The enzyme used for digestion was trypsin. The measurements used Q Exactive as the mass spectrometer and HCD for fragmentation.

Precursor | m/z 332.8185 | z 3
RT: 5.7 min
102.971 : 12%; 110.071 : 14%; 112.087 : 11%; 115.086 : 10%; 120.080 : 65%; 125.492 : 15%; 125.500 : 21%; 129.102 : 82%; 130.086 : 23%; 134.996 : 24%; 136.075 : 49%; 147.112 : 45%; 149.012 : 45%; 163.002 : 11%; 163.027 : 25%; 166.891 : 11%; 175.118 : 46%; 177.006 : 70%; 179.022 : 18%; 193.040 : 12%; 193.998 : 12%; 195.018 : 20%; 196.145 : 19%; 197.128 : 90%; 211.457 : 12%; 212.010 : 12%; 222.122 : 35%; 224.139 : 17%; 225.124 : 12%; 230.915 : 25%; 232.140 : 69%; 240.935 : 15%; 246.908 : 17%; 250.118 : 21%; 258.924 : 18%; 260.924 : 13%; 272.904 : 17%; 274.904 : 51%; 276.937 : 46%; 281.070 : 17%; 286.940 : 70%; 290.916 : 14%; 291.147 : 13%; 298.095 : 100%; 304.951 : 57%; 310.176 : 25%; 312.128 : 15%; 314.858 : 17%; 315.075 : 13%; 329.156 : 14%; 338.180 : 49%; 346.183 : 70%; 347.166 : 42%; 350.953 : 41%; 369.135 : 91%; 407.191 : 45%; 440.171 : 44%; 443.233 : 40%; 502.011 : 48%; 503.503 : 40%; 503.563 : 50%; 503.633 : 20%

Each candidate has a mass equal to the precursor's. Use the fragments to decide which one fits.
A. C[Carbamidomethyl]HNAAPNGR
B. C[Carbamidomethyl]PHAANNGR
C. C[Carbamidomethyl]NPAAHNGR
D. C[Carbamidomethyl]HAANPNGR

D, C[Carbamidomethyl]HAANPNGR. A count of matched b and y ions gives 6 for A, 3 for B, 3 for C and 8 for D.

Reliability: 99%
Marked peaks:
298.095 → b2
369.135 → b3
346.183 → y3
232.140 → y2
175.118 → y1
440.171 → b4
443.233 → y4
222.122 → y4 2+
329.156 → y3-NH3
110.071 → H immonium
112.087 → R-NH3 immonium